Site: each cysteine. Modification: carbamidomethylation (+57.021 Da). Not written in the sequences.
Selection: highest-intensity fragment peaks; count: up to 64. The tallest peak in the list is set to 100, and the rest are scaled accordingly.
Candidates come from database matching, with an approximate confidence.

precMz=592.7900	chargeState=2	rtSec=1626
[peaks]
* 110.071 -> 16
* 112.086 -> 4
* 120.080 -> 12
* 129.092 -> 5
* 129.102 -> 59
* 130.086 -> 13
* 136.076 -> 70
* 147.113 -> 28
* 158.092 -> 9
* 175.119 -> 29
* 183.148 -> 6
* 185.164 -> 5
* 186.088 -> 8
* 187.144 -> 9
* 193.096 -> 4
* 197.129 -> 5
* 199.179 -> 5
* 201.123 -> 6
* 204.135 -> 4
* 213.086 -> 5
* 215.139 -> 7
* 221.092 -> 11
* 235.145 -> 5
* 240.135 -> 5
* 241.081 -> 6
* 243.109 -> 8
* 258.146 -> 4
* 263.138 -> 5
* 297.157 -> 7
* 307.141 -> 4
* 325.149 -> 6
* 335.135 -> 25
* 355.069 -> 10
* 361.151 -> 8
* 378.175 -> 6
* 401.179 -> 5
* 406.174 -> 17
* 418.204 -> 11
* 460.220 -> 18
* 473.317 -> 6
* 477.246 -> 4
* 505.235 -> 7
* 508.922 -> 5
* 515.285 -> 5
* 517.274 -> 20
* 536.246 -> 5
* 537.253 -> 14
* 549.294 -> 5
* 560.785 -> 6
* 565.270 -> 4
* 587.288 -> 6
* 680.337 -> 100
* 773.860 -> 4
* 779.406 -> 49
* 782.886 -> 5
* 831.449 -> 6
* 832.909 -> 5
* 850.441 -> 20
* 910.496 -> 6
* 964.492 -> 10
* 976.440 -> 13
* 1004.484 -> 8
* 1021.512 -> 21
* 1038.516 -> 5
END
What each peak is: imm R-NH3 (112.086) | imm Y (136.076) | y1-NH3 (158.092) | y1 (175.119) | int. NA (186.088) | a2 (193.096) | b2 (221.092) | int. VY-CO (235.145) | int. GNA (243.109) | int. VY (263.138) | a3 (307.141) | b3 (335.135) | a4 (378.175) | y3-NH3 (401.179) | b4 (406.174) | y3 (418.204) | a5 (477.246) | b5 (505.235) | y4 (517.274) | y5 (680.337) | y6 (779.406) | y7 (850.441) | y8 (964.492) | y9-NH3 (1004.484) | y9 (1021.512)
Peptide matches:
1. YGNAVYVNER, firm, 99%
Modified residues: none; Chemical formula: C52H77N15O17; Monoisotopic mass: 1183.5622 Da; Matched intensity: 57%; Cleavages seen: 8 of 9; Measured neutral mass: 1183.565 Da

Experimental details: Recorded for this sample: organism: Meandrina meandrites; material: coral nubbin (tissue with skeleton). Cleaved with trypsin. The measurements were made on Orbitrap Fusion Lumos.